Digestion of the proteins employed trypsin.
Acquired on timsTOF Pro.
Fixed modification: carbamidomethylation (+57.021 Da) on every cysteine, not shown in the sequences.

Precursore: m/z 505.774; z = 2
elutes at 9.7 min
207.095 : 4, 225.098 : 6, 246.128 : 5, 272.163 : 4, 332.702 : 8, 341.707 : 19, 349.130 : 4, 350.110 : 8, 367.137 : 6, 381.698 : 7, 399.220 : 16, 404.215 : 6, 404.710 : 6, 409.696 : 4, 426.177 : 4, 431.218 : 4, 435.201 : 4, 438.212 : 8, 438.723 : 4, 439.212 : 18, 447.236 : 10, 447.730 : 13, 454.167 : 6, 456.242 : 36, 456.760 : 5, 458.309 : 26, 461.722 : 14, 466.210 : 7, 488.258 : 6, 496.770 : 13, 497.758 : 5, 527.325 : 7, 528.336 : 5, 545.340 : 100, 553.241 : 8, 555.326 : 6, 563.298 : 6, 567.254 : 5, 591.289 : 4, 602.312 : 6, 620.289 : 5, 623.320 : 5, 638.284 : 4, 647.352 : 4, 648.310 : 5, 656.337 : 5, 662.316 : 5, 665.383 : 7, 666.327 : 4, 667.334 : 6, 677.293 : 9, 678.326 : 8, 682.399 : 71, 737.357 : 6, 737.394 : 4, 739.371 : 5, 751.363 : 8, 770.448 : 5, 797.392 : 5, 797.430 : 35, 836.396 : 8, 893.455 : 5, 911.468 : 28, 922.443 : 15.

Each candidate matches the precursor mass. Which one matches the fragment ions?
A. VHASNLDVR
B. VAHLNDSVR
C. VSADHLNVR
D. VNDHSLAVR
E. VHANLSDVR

D
b and y ion matches: 3 for A, 3 for B, 4 for C, 12 for D and 3 for E.

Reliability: confident, 99%
Fragment assignments: {"b4-17^2+": 225.098, "SLA internal": 272.163, "y6-18^2+": 332.702, "y6^2+": 341.707, "NDH internal": 367.137, "y7^2+": 399.220, "a4": 438.212, "y8-18^2+": 447.236, "y8-17^2+": 447.730, "NDHS internal": 454.167, "y8^2+": 456.242, "y4": 458.309, "b4": 466.210, "prec-18^2+": 496.770, "y5-18": 527.325, "y5": 545.340, "b5": 553.241, "b6-18": 648.310, "y6-17": 665.383, "b6": 666.327, "y6": 682.399, "b7": 737.357, "y7": 797.430, "y8-18": 893.455, "y8": 911.468}